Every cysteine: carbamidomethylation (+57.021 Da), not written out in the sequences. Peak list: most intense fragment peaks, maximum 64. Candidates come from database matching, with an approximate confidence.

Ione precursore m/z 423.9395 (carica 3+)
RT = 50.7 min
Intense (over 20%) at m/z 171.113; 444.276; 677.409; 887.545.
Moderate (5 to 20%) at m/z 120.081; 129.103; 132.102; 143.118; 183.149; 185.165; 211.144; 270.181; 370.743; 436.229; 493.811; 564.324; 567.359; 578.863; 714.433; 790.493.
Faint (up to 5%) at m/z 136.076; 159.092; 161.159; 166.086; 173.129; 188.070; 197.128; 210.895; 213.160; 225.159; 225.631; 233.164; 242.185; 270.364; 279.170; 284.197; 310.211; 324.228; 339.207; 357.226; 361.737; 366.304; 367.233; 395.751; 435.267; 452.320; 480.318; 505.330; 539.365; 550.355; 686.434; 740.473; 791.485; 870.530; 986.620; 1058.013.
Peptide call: IGLVPILKGGRF
Confidence: 99%
Formula: C61H104N16O13; Calculated monoisotopic mass: 1268.7969 Da; Mass error: -0.2 ppm; Intensity explained: 83%; Cleavages seen: 9 of 11; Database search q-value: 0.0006; Protein: Small ribosomal subunit protein uS7m (MRPS7, Q9Y2R9); Position in protein: 156-167; Protein's organism: Homo sapiens; Termini: one end was not made by the enzyme
Ions assigned:
444.276  y8++
887.545  y8
677.409  y6
171.113  b2
183.149  PI-CO internal
578.863  y11++
564.324  y5
120.081  F immonium
211.144  PI internal
436.229  y4
143.118  a2
493.811  y9++
270.181  GLV internal
185.165  LV-CO internal
790.493  y7
324.228  PIL internal
395.751  y7++
166.086  y1
339.207  y6++
242.185  LK internal
284.197  b3
310.211  LVP internal
213.160  LV internal
197.128  VP internal
452.320  a5
986.620  y9
367.233  GLVP internal
550.355  y10++
480.318  b5

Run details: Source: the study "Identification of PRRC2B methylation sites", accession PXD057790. The origin of the sample is Homo sapiens. The sample: strain: HEK 293T; extract: chymotrypsin digest. The proteins had been digested by chymotrypsin. For these measurements the instrument was Q Exactive and fragmentation was done by HCD.